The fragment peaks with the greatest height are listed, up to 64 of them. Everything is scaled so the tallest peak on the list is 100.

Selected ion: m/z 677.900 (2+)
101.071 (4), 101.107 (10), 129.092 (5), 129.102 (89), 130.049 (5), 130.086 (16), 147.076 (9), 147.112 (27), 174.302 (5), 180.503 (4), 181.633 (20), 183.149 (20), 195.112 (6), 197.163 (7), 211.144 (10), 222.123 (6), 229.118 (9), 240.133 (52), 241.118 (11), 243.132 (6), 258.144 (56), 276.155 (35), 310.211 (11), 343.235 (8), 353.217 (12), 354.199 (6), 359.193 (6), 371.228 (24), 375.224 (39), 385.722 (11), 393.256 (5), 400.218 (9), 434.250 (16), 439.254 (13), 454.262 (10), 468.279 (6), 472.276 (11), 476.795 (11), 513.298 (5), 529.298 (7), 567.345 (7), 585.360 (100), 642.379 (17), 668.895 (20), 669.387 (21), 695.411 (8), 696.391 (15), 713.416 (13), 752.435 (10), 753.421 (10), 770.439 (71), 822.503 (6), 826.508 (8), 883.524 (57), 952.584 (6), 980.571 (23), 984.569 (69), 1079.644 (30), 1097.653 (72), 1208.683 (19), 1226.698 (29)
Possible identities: {"KELTGLQPIVEK": "99%"}
Modified residues: none
Molecular formula: C61H107N15O19
Monoisotopic mass: 1353.7868 Da
Share of listed intensity explained: 90%
Bond coverage: 11 of 11
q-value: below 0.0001
Measured neutral mass: 1353.785 Da
Fragment annotation:
101.071 4 immonium Q
101.107 10 a1
129.092 5 none
129.102 89 y1-H2O
130.049 5 none
130.086 16 y1-NH3
147.076 9 none
147.112 27 y1
174.302 5 none
180.503 4 none
181.633 20 none
183.149 20 int PI-CO
195.112 6 none
197.163 7 none
211.144 10 int PI
222.123 6 none
229.118 9 int VE
240.133 52 b2-H2O
241.118 11 b2-NH3
243.132 6 int EL
258.144 56 b2
276.155 35 y2
310.211 11 int PIV
343.235 8 a3
353.217 12 b3-H2O
354.199 6 b3-NH3
359.193 6 none
371.228 24 b3
375.224 39 y3
385.722 11 b7++
393.256 5 none
400.218 9 int TGLQ
434.250 16 b8++
439.254 13 int PIVE
454.262 10 b4-H2O
468.279 6 none
472.276 11 b4
476.795 11 none
513.298 5 none
529.298 7 b5
567.345 7 y5-H2O
585.360 100 y5
642.379 17 b6
668.895 20 parent-H2O++
669.387 21 parent-NH3++
695.411 8 y6-H2O
696.391 15 y6-NH3
713.416 13 y6
752.435 10 b7-H2O
753.421 10 none
770.439 71 b7
822.503 6 none
826.508 8 y7
883.524 57 y8
952.584 6 a9
980.571 23 b9
984.569 69 y9
1079.644 30 b10
1097.653 72 y10
1208.683 19 b11
1226.698 29 y11

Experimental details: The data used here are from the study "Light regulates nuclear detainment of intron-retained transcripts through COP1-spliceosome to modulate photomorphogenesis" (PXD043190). Derived from Arabidopsis thaliana. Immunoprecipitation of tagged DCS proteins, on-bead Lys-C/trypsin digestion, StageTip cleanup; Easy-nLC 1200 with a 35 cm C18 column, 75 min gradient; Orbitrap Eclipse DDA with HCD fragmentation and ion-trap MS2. Protease used: trypsin. Fragmentation was carried out by HCD.